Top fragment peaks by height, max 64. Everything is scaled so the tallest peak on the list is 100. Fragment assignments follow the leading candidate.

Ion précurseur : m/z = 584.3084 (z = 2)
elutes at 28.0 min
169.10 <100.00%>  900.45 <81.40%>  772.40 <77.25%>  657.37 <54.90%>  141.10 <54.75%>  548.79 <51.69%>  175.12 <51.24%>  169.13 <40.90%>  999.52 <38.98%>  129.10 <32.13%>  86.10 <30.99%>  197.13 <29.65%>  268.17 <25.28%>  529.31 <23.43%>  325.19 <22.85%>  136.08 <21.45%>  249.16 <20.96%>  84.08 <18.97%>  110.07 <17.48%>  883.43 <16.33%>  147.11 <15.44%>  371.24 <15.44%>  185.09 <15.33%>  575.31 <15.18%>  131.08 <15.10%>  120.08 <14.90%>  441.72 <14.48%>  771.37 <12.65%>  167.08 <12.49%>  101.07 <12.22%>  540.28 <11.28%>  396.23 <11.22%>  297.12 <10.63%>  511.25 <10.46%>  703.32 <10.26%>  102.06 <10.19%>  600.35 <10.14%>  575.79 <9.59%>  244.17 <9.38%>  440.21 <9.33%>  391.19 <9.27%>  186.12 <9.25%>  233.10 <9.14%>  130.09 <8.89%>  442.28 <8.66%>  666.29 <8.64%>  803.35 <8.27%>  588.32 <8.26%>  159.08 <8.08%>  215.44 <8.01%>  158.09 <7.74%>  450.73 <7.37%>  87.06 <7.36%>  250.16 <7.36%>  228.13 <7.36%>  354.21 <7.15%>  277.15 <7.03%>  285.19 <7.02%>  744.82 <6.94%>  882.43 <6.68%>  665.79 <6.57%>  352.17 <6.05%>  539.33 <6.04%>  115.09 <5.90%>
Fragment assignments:
y1 +R	175.12
y3 +PV	371.24
y4 +A	442.28
y5 +S	529.31
y6 +A	600.35
y7 +G	657.37
y8 +D	772.40
y9 +Q	900.45
y9^2+	450.73
y10 +V	999.52
y11^2+ +P	548.79
b2 +AP	169.10
b3 +V	268.17
b4 +Q	396.23
b5 +D	511.25
y1-17	158.09
y3-17	354.21
y9-17	883.43
y9-18^2+	441.72
y11-17^2+	540.28
b3-18	250.16
a2	141.10
parent-18^2+	575.31
parent-17^2+	575.79
AS-28 internal	131.08
AS internal	159.08
PV-28 internal	169.13
PV internal	197.13
VQ internal	228.13
PVQ internal	325.19
PVQD internal	440.21
immonium Q	101.07
Likeliest peptide: APVQDGASAPVR
Estimated confidence: 0.99
Modified residues: none
Calculated mass: 1166.6044 Da
Error: -1.8 ppm
Intensity explained: 69%
Backbone bonds with an ion: 10 of 11
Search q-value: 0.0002
Protein: Polymer-forming cytoskeletal protein (Esi_0172_0013, D7FMX5)
Taxon: Ectocarpus siliculosus
Precursor neutral mass: 1166.602 Da
Order not shown by the fragments: P10-V11

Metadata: The sample originates from Ectocarpus siliculosus. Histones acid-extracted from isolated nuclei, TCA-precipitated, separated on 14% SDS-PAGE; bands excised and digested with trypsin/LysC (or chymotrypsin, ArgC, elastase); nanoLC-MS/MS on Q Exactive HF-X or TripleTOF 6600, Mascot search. Sample details: strain: Ec32; material: histones from isolated nuclei; extract: acid-extracted histones, SDS-PAGE gel band, protease digest. Digestion: trypsin. The fragmentation method was HCD, and the measurements were made on Q Exactive HF-X.